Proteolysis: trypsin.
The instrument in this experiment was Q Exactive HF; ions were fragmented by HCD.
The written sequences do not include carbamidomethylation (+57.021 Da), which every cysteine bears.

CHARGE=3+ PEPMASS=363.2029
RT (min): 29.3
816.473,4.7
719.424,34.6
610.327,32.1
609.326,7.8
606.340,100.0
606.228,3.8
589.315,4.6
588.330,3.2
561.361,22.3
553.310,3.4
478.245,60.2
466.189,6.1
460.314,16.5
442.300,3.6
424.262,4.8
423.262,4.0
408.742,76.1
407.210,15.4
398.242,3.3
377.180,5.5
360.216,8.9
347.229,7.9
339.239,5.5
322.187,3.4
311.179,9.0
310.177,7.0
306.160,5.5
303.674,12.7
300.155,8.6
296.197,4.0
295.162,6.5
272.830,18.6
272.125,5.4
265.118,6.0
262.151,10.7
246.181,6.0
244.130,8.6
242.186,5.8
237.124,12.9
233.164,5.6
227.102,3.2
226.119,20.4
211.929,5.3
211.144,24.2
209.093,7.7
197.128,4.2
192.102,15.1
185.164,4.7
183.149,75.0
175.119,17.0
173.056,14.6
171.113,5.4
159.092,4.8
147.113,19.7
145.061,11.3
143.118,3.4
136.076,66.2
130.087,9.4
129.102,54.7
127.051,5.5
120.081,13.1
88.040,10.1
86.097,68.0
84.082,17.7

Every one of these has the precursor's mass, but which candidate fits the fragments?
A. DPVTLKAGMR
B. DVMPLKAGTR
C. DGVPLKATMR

C - DGVPLKATMR. Matched b and y ions per candidate: 2 for A, 1 for B and 12 for C.

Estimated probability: 99%
Assigned peaks:
y5: 606.340
y7^2: 408.742
PL-28 internal: 183.149
imm L/I: 86.097
y4: 478.245
y6: 719.424
PL internal: 211.144
y7^3: 272.830
imm K-17: 84.082
y1: 175.119
y3: 407.210
b2: 173.056
y5^2: 303.674
a2: 145.061
a1: 88.040
y6^2: 360.216
a3: 244.130
y5-17^2: 295.162
LK internal: 242.186
PLK internal: 339.239
y2: 306.160
b3: 272.125
y7: 816.473
y5-17: 589.315
VP internal: 197.128
y5-18: 588.330